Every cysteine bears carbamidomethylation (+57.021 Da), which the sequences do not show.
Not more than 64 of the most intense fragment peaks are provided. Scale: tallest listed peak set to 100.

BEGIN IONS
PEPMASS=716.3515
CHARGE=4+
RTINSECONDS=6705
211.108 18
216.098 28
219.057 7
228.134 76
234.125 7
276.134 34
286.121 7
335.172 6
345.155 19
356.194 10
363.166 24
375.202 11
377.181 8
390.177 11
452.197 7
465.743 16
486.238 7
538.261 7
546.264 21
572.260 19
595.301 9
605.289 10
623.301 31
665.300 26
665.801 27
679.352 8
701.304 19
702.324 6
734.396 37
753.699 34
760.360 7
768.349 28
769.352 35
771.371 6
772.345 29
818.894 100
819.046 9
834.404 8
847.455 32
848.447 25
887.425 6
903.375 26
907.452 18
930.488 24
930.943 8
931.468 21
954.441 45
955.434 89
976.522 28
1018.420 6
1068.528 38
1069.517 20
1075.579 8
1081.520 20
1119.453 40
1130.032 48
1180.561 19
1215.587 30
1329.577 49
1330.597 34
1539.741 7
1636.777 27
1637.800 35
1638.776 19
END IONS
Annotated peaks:
| m/z | ion |
|---|---|
| 572.260 | y4+ |
| 701.304 | y5+ |
| 772.345 | y6+ |
| 903.375 | y7+ |
| 452.197 | y7++ |
| 1018.420 | y8+ |
| 1119.453 | y9+ |
| 1329.577 | y11+ |
| 665.300 | y11++ |
| 1539.741 | y13+ |
| 1636.777 | y14+ |
| 818.894 | y14++ |
| 546.264 | y14+++ |
| 887.425 | y15++ |
| 930.943 | y16++ |
| 702.324 | y18+++ |
| 1081.520 | y19++ |
| 1130.032 | y20++ |
| 753.699 | y20+++ |
| 1180.561 | y21++ |
| 228.134 | b2+ |
| 375.202 | b3+ |
| 211.108 | b2-NH3+ |
| 486.238 | b4-NH3+ |
| 605.289 | b11-NH3++ |
| 276.134 | internal-FQ |
| 286.121 | internal-PGM |
| 377.181 | internal-FQT |
| 390.177 | internal-NFQ |
| 623.301 | internal-PGMLSH |
| 665.801 | y11++ iso1 |
Possible sequences: {"INFQTPGMLSHPPIPITDMAEHMER": 0.99}
Molecular formula: C125H196N34O37S3
Precursor error: +3.7 ppm
Measured neutral mass: 2861.377 Da
Order taken from the database: I1-N2, M8-L9, P13-I14, P15-I16, H22-R25

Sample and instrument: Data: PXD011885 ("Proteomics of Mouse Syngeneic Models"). The sample material stems from Mus musculus. Recorded for this sample: strain: LLCsr; tumor type: lung cancer; extract: membrane-enriched fraction. Enzyme: trypsin. Instrument = Q Exactive; fragmentation = HCD.